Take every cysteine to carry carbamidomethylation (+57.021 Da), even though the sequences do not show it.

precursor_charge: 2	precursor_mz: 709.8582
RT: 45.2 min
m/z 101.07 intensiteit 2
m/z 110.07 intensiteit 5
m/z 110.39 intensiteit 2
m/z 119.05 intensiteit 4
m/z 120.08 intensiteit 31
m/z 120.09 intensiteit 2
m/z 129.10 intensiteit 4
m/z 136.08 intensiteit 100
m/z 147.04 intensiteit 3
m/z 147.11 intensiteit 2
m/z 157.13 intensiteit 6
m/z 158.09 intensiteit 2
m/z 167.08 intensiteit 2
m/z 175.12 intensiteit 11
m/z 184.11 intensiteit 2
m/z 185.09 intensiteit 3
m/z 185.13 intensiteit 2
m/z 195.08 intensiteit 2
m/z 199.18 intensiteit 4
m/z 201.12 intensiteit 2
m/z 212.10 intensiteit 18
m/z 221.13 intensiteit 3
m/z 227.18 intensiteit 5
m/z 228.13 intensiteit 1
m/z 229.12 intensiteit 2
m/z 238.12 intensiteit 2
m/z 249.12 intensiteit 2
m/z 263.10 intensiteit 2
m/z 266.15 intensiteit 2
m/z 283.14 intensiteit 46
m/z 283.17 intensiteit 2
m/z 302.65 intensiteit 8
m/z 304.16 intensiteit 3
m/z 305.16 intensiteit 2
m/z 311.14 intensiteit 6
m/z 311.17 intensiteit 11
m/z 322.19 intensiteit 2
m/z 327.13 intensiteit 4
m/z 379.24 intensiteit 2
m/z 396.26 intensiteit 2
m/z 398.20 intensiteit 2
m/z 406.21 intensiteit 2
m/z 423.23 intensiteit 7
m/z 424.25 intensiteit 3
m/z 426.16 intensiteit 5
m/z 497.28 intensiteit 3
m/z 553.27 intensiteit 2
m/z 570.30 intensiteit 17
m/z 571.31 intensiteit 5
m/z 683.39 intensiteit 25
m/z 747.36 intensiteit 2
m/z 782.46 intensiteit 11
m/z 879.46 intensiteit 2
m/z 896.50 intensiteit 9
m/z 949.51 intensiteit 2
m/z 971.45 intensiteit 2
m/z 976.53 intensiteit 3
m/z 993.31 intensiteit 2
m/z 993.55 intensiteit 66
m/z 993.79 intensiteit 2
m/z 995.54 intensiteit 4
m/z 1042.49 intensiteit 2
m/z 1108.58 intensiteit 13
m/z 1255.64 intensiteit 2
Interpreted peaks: 120.08: imm. F; 136.08: imm. Y; 158.09: y(1)-NH3; 175.12: y(1); 184.11: PN-CO internal; 212.10: PN internal; 221.13: FT-CO internal; 249.12: FT internal; 263.10: FD internal; 283.14: a(2); 305.16: y(2)-NH3; 311.14: b(2); 311.17: PNV internal; 322.19: y(2); 327.13: DPN internal; 406.21: y(3)-NH3; 423.23: y(3); 497.28: y(8)++; 553.27: y(4)-NH3; 570.30: y(4); 683.39: y(5); 782.46: y(6); 879.46: y(7)-NH3; 896.50: y(7); 976.53: y(8)-NH3; 993.55: y(8); 1108.58: y(9); 1255.64: y(10)
Plausible peptides:
* YFDPNVLFTFR: 99%
Formula: C70H95N15O17 | Matched intensity: 80% | Cleavages seen: 10 of 10 | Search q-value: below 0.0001 | From protein: Bax inhibitor 1 (EmuJ_001071100, A0A068YLA8) | Protein's organism: Echinococcus multilocularis | Measured neutral mass: 1417.702 Da | Stretches of unproven order: none

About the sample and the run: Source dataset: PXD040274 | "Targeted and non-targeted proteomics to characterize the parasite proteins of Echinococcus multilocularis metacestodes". This one is from Echinococcus multilocularis. The proteins had been digested by trypsin. Ion dissociation was performed by HCD.